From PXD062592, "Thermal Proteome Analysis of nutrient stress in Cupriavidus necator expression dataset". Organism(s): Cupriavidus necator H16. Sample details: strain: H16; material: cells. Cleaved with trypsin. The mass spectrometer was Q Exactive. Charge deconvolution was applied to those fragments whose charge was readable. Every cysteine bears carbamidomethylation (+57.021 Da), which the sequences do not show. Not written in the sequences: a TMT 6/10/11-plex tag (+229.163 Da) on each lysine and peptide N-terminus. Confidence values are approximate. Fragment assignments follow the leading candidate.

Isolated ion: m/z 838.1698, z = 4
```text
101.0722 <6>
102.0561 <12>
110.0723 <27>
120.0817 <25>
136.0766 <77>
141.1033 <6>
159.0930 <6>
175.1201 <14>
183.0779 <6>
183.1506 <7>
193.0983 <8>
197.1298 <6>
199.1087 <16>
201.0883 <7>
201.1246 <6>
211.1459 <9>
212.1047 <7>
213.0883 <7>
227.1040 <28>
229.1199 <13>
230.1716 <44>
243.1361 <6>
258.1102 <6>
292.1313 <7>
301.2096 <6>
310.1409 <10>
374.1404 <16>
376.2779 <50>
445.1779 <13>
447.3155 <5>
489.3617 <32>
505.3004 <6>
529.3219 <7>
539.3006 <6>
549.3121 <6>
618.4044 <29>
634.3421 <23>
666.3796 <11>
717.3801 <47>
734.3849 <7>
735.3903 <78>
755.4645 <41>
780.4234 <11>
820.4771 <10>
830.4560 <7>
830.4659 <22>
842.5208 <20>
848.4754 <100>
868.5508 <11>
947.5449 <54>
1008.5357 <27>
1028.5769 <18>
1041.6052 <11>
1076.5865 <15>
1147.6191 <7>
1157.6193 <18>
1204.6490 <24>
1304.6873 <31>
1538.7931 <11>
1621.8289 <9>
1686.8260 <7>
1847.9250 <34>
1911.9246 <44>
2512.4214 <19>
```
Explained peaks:
102.06: imm E
110.07: imm H
120.08: imm F
136.08: imm Y
183.08: int(EA-H2O)
199.11: int(PE-CO)
201.09: int(EA)
201.12: int(VE-CO)
227.10: int(PE)
229.12: int(VE)
230.17: cleaved tag
243.14: int(EL)
258.11: int(EAG)
292.13: int(AGY)
301.21: b1
374.14: int(PEM[Oxidation])
376.28: y1
445.18: int(APEM[Oxidation])
489.36: y2
505.30: b3
618.40: y3
634.34: b4
717.38: b5-H2O
734.38: y9++
735.39: b5
755.46: y4
820.48: a6
830.47: b6-H2O
848.48: b6
868.55: y5
947.54: b7
1028.58: y6
1076.59: b8
1147.62: b9
1157.62: y7
1204.65: b10
1304.69: y8
1538.79: y10
1621.83: y11-CH4SO
1847.93: y13-CH4SO
1911.92: y13
Plausible peptides:
- AGFETLVEAGYAPEM[Oxidation]AYFECLHELK	almost certain
Mods: oxidation on M15
Calculated monoisotopic mass: 3348.6452 Da
Bonds covered: 20 of 24
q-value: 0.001
Source protein: Ketol-acid reductoisomerase (NADP(+)) (ilvC, Q0KCU2)
Residues: 208-232
Organism: Cupriavidus necator
Observed mass: 3348.650 Da